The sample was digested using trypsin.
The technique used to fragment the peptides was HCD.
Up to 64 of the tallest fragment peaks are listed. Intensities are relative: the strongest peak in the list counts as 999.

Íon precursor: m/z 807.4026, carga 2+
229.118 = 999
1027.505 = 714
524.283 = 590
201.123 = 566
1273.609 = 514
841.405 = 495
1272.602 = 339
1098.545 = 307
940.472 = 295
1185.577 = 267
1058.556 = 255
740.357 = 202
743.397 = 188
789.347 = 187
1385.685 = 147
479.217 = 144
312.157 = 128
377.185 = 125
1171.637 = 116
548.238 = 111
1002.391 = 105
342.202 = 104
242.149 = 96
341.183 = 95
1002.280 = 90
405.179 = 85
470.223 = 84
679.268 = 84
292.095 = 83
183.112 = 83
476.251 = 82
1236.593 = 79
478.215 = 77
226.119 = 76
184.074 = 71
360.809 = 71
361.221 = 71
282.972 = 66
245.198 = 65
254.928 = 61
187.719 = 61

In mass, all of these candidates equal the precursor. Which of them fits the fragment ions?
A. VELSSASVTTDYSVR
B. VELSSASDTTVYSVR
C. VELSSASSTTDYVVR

A, namely VELSSASVTTDYSVR. How many b and y ions does each candidate match? 12 for A, 10 for B and 8 for C.

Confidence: 99%
Fragment ions: 229.118: b2, 1027.505: y9, 524.283: y4, 201.123: a2, 1273.609: y12 isotope, 841.405: y7, 1272.602: y12, 1098.545: y10, 940.472: y8, 1185.577: y11, 740.357: y6, 1385.685: y13, 342.202: b3, 361.221: y3